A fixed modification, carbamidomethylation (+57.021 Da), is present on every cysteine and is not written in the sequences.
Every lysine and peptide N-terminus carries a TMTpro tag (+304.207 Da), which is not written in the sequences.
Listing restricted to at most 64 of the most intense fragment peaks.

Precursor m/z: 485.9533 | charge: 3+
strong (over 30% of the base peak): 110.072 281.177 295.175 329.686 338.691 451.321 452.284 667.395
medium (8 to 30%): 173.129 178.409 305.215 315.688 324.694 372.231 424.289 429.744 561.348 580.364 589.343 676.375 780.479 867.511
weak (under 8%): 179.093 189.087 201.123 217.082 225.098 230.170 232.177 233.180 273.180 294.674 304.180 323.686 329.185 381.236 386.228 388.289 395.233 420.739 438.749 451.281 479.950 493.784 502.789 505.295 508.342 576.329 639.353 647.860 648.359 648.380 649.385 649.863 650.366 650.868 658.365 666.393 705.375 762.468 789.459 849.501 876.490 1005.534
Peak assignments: 451.321 is y1 +K; 580.364 is y2 +E; 667.395 is y3 +S; 780.479 is y4 +L; 867.511 is y5 +S; 502.789 is y6^2 +H; 452.284 is b1 +F; 589.343 is b2 +H; 295.175 is b2^2; 676.375 is b3 +S; 338.691 is b3^2; 789.459 is b4 +L; 395.233 is b4^2; 876.490 is b5 +S; 438.749 is b5^2; 1005.534 is b6 +E; 649.385 is y3-H2O; 650.366 is y3-NH3; 762.468 is y4-H2O; 849.501 is y5-H2O; 493.784 is y6-H2O^2; 658.365 is b3-H2O; 329.686 is b3-H2O^2; 386.228 is b4-H2O^2; 429.744 is b5-H2O^2; 424.289 is a1; 561.348 is a2; 648.380 is a3; 479.950 is p-H2O^3; 173.129 is SL-CO internal; 189.087 is SE-CO internal; 201.123 is SL internal; 217.082 is SE internal; 225.098 is HS internal; 110.072 is Imm-H; 305.215 is whole tag
Peptide call: FHSLSEK - 0.99
Modifications: only the fixed ones; Molecular formula: C54[13C]14H108N12[15N]4O18; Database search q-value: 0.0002; From protein: Thioredoxin (TXN, P10599); Location: 42-48; Measured neutral mass: 1454.838 Da; Order not fixed by the main ion series: none

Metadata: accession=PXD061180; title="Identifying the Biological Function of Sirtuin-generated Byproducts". This one is from Homo sapiens. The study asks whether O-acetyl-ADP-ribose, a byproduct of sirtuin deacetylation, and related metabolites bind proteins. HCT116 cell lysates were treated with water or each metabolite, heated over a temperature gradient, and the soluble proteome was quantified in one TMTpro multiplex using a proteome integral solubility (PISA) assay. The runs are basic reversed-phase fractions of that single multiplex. The sample: strain: HCT116; material: cell lysate; extract: soluble fraction after 48-58 °C heat gradient; multiplexed treatments: water control, O-acetyl-ADP-ribose, ADP-ribose, nicotinamide, NAD, AMP (1 mM each). Enzymatic digestion was performed using trypsin. Acquisition details: instrument Orbitrap Fusion Lumos, fragmentation HCD.